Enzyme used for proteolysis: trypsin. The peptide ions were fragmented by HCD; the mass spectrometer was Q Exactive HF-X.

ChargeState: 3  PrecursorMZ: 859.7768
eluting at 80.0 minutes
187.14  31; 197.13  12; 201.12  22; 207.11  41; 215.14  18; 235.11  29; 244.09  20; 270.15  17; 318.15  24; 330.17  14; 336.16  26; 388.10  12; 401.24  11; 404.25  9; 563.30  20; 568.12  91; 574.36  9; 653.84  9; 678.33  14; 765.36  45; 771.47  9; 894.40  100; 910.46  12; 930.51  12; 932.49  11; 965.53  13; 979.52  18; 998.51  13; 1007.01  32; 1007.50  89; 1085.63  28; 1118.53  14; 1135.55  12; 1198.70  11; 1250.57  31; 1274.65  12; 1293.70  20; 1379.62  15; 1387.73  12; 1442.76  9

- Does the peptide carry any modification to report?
  Modifications to report: none.

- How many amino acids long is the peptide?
  23 residues.

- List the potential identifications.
  LSSLLKESLNLEDQIESDSSELK
Confidence in the match: 0.99
Could also be: none found

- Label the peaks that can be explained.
  563.30 = y5; 678.33 = y6 +D; 765.36 = y7 +S; 894.40 = y8 +E; 1135.55 = y10 +QI; 1250.57 = y11 +D; 1379.62 = y12 +E; 201.12 = b2 +LS; 401.24 = b4 +SL; 1085.63 = b10; 1198.70 = b11 +L; 1442.76 = b13 +ED; 1118.53 = y10-NH3; 270.15 = b3-H2O; 244.09 = internal-DQ; 330.17 = internal-ESL

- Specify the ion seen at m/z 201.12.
  The peak at m/z 201.12 is assigned to b2, which represents the first 2 residues (LS), charge 1+.

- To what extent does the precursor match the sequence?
  The m/z should be 859.7762 in theory, so the error is +0.7 ppm.

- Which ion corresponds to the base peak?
  m/z 894.40: y8, the last 8 residues (ESDSSELK), charge 1+.